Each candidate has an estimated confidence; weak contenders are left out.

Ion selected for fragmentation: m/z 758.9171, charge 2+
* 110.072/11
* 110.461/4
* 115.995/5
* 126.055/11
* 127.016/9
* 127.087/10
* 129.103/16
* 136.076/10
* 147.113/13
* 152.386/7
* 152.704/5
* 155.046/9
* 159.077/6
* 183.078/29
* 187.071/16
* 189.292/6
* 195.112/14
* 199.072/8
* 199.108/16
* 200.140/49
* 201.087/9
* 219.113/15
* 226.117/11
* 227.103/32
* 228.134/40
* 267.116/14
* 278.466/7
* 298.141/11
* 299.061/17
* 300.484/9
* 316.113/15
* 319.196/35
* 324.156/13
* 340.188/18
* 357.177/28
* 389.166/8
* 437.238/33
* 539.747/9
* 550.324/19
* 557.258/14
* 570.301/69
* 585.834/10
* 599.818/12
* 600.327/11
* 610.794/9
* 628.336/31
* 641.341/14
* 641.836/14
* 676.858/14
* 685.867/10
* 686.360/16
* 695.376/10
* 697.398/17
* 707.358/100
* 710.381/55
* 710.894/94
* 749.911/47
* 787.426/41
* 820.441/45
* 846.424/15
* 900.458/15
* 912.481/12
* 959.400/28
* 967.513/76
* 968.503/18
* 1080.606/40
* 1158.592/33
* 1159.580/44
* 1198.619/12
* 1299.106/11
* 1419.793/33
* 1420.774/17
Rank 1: PPELLFIHGGHTAK
Probability correct: 0.99
Mods: none; Elemental formula: C71H109N19O18; Theoretical neutral mass: 1515.8198 Da; Explained intensity: 52%; Observed mass: 1515.820 Da; Order not fixed by the main ion series: G9-H11, T12-A13
Peak assignments: 147.113 -> y1 +K, 319.196 -> y3 +TA, 570.301 -> y6 +GGH, 707.358 -> y7 +H, 820.441 -> y8 +I, 967.513 -> y9 +F, 1080.606 -> y10 +L, 1419.793 -> y13 +PEL, 710.381 -> y13++, 195.112 -> b2 +PP, 324.156 -> b3 +E, 437.238 -> b4 +L, 550.324 -> b5 +L, 697.398 -> b6 +F, 1198.619 -> b11, 599.818 -> b11++, 685.867 -> b13++ +TA, 129.103 -> y1-H2O, 200.140 -> y2-H2O, 641.341 -> b12-H2O++, 676.858 -> b13-H2O++, 749.911 -> precursor-H2O++, 199.108 -> internal-PE-CO, 227.103 -> internal-PE, 340.188 -> internal-PEL, 389.166 -> internal-HGGH, 110.072 -> immonium H

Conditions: The biological material was derived from Homo sapiens. Frag. method: HCD.